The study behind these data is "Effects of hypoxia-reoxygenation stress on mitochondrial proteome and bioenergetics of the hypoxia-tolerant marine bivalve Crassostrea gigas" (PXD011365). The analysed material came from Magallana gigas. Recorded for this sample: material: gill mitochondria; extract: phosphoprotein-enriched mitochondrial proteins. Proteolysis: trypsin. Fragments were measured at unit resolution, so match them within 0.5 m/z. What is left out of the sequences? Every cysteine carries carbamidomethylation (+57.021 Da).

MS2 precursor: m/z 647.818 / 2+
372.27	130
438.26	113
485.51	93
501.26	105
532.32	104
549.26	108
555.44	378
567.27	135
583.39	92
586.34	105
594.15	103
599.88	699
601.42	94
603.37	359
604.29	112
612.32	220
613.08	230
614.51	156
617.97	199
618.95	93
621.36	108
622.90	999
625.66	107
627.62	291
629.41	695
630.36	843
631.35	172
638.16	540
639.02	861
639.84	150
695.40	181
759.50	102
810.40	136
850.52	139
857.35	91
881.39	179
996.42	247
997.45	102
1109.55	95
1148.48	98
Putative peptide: ANLDADKEYQK
How sure: 99%
Molecular formula: C55H87N15O21
Bond coverage: 9 of 10
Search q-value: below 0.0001
Peak identities:
m/z 438.26: y3
m/z 567.27: y4
m/z 695.40: y5
m/z 810.40: y6
m/z 881.39: y7
m/z 996.42: y8
m/z 1109.55: y9
m/z 555.44: y9++
m/z 612.32: y10++
m/z 857.35: b8
m/z 1148.48: b10
m/z 549.26: y4-H2O
m/z 603.37: y10-H2O++
m/z 639.02: precursor-H2O++
m/z 997.45: y8 isotope